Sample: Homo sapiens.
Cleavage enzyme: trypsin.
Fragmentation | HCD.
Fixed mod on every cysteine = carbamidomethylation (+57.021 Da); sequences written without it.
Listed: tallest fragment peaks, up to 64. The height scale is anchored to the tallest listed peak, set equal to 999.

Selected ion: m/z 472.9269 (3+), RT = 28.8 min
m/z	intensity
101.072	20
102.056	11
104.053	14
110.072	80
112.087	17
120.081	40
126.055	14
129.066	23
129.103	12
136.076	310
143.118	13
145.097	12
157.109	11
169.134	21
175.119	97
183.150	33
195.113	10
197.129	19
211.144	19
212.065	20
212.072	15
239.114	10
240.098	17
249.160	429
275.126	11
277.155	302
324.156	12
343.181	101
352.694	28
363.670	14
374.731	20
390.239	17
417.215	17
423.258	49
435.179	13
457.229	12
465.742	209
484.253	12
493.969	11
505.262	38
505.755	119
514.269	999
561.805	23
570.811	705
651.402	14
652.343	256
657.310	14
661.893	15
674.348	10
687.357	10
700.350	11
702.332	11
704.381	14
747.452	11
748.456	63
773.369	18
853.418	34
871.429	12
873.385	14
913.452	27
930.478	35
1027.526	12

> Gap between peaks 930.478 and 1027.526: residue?
The gap is 97.048, which matches proline (P), residue mass 97.053.

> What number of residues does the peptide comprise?
12 amino acid residues.

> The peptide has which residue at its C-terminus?
R (arginine).

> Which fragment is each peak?
y1 +R at 175.119; y6 at 704.381; y6 2+ at 352.694; y7 2+ +E at 417.215; y8 +P at 930.478; y8 2+ at 465.742; y9 +P at 1027.526; y9 2+ at 514.269; y9 3+ at 343.181; y10 2+ +L at 570.811; y11 2+ +Y at 652.343; b2 +IY at 277.155; b3 +L at 390.239; y1-H2O at 157.109; y6-NH3 at 687.357; y8-NH3 at 913.452; y8-NH3 2+ at 457.229; y9-H2O 2+ at 505.262; y9-NH3 2+ at 505.755; y10-H2O 2+ at 561.805; a2 at 249.160; int(LP-CO) at 183.150; int(PP) at 195.113; int(LP) at 211.144; int(PPE) at 324.156; Imm-Q at 101.072; Imm-E at 102.056; Imm-R-NH3 at 112.087; Imm-Y at 136.076

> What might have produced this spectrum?
IYLPPEASSQRR 99%